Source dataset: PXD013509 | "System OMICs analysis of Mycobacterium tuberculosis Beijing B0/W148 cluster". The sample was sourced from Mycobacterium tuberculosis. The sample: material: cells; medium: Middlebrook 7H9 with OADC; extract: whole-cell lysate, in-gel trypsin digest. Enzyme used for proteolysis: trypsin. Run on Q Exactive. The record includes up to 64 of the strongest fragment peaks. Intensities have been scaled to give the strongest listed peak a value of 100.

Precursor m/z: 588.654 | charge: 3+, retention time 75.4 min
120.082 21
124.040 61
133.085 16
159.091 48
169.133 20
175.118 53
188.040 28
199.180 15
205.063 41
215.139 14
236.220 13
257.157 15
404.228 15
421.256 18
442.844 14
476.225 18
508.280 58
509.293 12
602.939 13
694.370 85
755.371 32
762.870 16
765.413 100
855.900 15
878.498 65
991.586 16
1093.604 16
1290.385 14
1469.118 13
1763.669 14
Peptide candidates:
1) GM(+15.99)LTGPVTILAWSFVR (99%)
Modified residues: oxidation on M2
Formula: C82H130N20O21S
Explained intensity: 68%
Bond coverage: 9 of 15
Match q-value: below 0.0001
Organism: Mycobacterium tuberculosis
Neutral mass: 1762.940 Da
Marked peaks: 120.082 imm(F); 159.091 imm(W); 175.118 y1; 205.063 b2; 215.139 internal-LT; 257.157 y2-NH3; 404.228 y3-NH3; 421.256 y3; 476.225 b5; 508.280 y4; 694.370 y5; 755.371 b8-H2O; 765.413 y6; 878.498 y7; 991.586 y8